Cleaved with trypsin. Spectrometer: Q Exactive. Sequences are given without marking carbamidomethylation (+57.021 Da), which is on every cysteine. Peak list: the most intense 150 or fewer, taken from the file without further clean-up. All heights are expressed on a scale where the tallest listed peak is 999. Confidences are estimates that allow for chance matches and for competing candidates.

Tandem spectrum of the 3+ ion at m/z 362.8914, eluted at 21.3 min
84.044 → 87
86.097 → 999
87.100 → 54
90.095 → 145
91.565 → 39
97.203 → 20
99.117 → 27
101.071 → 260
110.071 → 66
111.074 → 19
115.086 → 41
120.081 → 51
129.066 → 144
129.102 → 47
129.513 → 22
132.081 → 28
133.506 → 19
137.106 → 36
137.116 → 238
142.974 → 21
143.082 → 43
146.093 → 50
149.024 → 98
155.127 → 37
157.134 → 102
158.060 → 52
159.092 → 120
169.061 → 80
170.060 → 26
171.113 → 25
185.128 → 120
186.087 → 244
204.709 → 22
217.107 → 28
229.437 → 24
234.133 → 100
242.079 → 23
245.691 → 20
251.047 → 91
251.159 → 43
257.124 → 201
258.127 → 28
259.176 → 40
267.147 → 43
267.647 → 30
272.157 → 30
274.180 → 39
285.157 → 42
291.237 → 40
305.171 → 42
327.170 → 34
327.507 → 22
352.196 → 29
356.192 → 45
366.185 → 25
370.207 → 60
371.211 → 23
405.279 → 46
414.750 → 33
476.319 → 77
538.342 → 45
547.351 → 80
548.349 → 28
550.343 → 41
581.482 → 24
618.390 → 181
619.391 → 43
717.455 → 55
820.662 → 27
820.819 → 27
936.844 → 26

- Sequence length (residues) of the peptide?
  A total of 11 residues.

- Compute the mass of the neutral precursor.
  1085.652 Da, calculated as (m/z − 1.00728) × 3.

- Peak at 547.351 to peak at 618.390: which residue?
  The observed gap, 71.039, agrees with the residue mass of alanine (A), 71.037.

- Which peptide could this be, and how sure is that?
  {"IAGQVAAANK[Label:13C(6)15N(2)]K[Label:13C(6)15N(2)]": 0.99}

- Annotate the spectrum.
  155.127 = y1, 291.237 = y2, 405.279 = y3, 476.319 = y4, 547.351 = y5, 274.180 = y5++, 618.390 = y6, 717.455 = y7, 185.128 = b2, 370.207 = b4, 137.116 = y1-H2O, 414.750 = y8-NH3++, 352.196 = b4-H2O, 157.134 = a2, 257.124 = int AGQ, 285.157 = int GQV, 356.192 = int AGQV, 84.044 = imm. Q-NH3, 86.097 = imm. L/I, 101.071 = imm. Q, 87.100 = imm. L/I iso1, 258.127 = int AGQ iso1, 371.211 = b4 iso1, 548.349 = y5 iso1, 619.391 = y6 iso1

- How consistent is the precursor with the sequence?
  We calculate m/z 362.8915, so the error is -0.4 ppm.

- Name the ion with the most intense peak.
  m/z 86.097 represents imm. L/I, namely the immonium ion of leucine or isoleucine.